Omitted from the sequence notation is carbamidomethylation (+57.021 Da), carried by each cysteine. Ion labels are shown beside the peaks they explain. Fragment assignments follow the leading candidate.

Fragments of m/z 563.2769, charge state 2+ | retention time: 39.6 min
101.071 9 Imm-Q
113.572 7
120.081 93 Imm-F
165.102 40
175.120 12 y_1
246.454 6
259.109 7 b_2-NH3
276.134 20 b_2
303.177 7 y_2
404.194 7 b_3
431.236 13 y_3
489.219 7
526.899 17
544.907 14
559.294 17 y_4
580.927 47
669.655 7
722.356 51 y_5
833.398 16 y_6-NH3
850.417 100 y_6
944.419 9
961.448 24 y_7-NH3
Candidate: FQQYQQQR
Match confidence: 99%
Theoretical neutral mass: 1124.5363 Da
Precursor mass error: +2.6 ppm
Explained intensity: 71%
Bonds covered: 6 of 7
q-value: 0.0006
Source protein: Rhomboid protein 1, mitochondrial (PCP1, P53259)
Species: Saccharomyces cerevisiae
Observed mass: 1124.539 Da
Order not shown by the fragments: F1-Q2

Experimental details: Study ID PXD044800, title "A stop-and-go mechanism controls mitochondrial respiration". The sample is from Saccharomyces cerevisiae. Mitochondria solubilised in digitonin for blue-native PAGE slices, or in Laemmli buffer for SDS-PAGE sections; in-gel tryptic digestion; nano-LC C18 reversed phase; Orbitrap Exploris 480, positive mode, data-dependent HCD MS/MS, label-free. Sample conditions: material: mitochondria. Protease used: trypsin. The measurements were made on Orbitrap Exploris 480.